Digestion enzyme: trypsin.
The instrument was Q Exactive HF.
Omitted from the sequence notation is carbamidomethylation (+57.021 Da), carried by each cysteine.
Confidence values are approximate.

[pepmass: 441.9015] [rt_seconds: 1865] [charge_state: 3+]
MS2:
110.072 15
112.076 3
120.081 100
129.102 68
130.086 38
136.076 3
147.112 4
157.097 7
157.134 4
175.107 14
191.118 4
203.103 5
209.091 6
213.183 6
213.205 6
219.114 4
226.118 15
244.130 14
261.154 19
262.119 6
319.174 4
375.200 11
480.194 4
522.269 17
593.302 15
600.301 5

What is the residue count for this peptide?
Peptide length = 12 residues.

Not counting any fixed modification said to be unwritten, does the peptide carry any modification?
No.

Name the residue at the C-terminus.
Lysine [K].

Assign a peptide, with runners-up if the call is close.
TTDKATLAFNNK (secure)

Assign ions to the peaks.
| m/z | ion |
|---|---|
| 120.081 | immonium F |
| 129.102 | y1-H2O |
| 130.086 | y1-NH3 |
| 147.112 | y1 |
| 175.107 | a2 |
| 191.118 | internal AF-CO |
| 203.103 | b2 |
| 219.114 | internal AF |
| 244.130 | y2-NH3 |
| 261.154 | y2 |
| 262.119 | internal FN |
| 375.200 | y3 |
| 522.269 | y4 |
| 593.302 | y5 |
| 600.301 | b6-H2O |